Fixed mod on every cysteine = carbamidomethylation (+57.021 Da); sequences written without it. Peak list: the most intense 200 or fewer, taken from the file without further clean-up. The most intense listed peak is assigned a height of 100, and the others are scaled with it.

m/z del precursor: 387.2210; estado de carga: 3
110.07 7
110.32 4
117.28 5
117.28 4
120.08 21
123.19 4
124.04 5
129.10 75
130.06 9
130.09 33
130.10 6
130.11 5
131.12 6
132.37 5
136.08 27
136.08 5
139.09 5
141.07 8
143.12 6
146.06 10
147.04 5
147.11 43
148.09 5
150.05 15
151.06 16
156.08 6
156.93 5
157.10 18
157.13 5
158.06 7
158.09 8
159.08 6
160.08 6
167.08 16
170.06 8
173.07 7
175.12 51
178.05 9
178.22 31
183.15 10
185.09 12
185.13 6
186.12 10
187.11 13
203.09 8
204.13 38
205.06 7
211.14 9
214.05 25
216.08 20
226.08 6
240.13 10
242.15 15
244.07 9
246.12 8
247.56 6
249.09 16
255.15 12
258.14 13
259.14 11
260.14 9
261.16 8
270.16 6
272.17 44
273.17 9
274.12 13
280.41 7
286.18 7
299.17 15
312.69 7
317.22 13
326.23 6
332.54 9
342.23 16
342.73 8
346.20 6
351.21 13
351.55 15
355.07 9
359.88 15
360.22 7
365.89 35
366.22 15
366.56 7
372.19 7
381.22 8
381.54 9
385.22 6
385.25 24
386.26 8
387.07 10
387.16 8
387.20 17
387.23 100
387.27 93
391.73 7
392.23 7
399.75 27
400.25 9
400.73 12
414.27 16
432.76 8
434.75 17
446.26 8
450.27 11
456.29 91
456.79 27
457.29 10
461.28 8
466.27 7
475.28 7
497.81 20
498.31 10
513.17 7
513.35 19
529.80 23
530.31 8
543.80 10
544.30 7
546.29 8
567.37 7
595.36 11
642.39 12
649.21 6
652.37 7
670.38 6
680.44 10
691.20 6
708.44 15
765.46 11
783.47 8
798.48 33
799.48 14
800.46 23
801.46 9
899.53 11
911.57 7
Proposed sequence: TM(ox)LN(deam)RIPLGK - 99%
PTMs: oxidation on M2 and deamidation on N4; Calculated mass: 1158.6431 Da; Backbone bonds with an ion: 8 of 9; Source protein: L-xylulose reductase (DCXR, Q7Z4W1); Residues: 199-208; Neutral mass: 1158.641 Da; Order taken from the database: R5-I6
Labelled peaks:
y8++	456.29
y1-H2O+	129.10
y1+	147.11
y2+	204.13
prec-CH4SO+++	365.89
y1-NH3+	130.09
y7+	798.48
y7++	399.75
y8++ isotope	456.79
y9++	529.80
y9-CH4SO++	497.81
y4+	414.27
b2+	249.09
y6++	342.23
prec-CH4SO+++ isotope	366.22
y7+ isotope	799.48
y2-NH3+	187.11
y3+	317.22
b2-CH4SO+	185.09
y8++ 2nd isotope	457.29
int LN(deam)RI	498.31
y2-H2O+	186.12
y7++ isotope	400.25
y6++ isotope	342.73
y9++ isotope	530.31
prec-H2O+++	381.22
y8+	911.57
prec-CH4SO+++ 2nd isotope	366.56
int LN(deam)R	385.22

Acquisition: The origin of the sample is Homo sapiens. The peptides result from digestion with trypsin. Instrument = Orbitrap Fusion Lumos; fragmentation = HCD.